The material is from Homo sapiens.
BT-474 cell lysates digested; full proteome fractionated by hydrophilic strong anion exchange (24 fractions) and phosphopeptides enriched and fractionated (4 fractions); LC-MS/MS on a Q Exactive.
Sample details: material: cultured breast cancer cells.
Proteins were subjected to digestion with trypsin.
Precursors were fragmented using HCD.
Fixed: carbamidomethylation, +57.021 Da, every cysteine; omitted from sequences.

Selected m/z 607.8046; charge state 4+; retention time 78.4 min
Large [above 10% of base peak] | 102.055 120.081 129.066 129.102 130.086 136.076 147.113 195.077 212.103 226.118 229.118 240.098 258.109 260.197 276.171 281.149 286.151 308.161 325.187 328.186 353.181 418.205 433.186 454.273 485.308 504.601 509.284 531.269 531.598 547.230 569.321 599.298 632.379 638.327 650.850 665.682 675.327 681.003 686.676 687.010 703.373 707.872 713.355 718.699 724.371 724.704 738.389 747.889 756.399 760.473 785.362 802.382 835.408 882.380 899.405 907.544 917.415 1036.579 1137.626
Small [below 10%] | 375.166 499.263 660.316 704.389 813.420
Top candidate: EQIREM[Oxidation]NPNYTEFKFPQIK (secure, 99%)
Mods: oxidation on M6
Monoisotopic mass: 2427.1893 Da
Mass error: +0.0 ppm
Bond coverage: 14 of 18
Observed mass: 2427.189 Da
Order not fixed by the main ion series: E1-Q2, R4-M6, P16-Q17
Marked peaks:
y1 147.113
y2 260.197
y4 485.308
y5 632.379
y6 760.473
y7 907.544
y7++ 454.273
y8 1036.579
y9 1137.626
y9++ 569.321
y10++ 650.850
y11++ 707.872
y12++ 756.399
y12+++ 504.601
y13++ 813.420
y16+++ 686.676
y17+++ 724.371
b2 258.109
b7 917.415
y1-H2O 129.102
y1-NH3 130.086
y12-NH3++ 747.889
b2-H2O 240.098
b3-H2O 353.181
b4-H2O 509.284
b5-H2O 638.327
b6-H2O 785.362
b7-H2O 899.405
a1 102.055
NP internal 212.103
PQ internal 226.118
FK internal 276.171
RE internal 286.151
PNY internal 375.166
REM[Oxidation] internal 433.186
REM[Oxidation]N internal 547.230
Imm-F 120.081
Imm-Y 136.076
y16+++ iso1 687.010
y17+++ iso1 724.704